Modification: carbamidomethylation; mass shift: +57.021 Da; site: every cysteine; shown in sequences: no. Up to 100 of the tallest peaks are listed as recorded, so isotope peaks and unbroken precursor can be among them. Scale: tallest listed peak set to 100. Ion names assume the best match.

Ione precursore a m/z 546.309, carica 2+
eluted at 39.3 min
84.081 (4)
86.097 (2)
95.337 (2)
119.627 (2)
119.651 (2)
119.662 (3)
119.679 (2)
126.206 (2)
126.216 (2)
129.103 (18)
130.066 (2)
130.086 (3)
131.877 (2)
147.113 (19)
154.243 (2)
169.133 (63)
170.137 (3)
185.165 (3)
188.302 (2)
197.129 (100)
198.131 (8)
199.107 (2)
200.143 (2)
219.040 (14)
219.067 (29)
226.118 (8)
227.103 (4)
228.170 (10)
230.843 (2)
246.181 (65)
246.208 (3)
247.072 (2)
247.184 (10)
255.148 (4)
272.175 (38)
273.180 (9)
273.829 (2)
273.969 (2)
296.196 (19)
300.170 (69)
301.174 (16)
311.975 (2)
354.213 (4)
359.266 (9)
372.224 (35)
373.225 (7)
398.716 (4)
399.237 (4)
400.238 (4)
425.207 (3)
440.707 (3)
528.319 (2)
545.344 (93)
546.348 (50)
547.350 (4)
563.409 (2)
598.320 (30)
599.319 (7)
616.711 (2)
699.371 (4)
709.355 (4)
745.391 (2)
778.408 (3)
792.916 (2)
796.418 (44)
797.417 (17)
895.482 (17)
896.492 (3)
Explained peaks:
y1: 147.113
y3: 372.224
y5: 598.320
y6: 699.371
y7: 796.418
y7^2: 398.716
y8: 895.482
b2: 197.129
b3: 296.196
y1-18: 129.103
y1-17: 130.086
y3-18: 354.213
y7-18: 778.408
a2: 169.133
internal PT: 199.107
internal PQ: 226.118
internal PE: 227.103
imm K-17: 84.081
a2 13C: 170.137
b2 13C: 198.131
y3 13C: 373.225
y5 13C: 599.319
y7 13C: 797.417
y8 13C: 896.492
Leading candidate: PVVPTPEPQK (0.99)
Mods: none | Theoretical neutral mass: 1090.6023 Da | Explained intensity: 46% | Residues whose order the peaks leave open: P1-V2, P6-E7, P8-Q9

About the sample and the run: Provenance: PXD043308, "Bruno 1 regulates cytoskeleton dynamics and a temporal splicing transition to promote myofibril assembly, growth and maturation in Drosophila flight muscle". The sample derives from Drosophila melanogaster. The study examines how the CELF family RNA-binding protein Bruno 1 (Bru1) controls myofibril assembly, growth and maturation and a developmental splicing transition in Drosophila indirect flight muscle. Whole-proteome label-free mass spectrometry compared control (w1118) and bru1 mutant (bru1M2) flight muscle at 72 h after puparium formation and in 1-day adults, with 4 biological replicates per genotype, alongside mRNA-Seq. Sample details: material: flight muscle. Proteins were proteolysed with trypsin. Instrument: Q Exactive HF, HCD.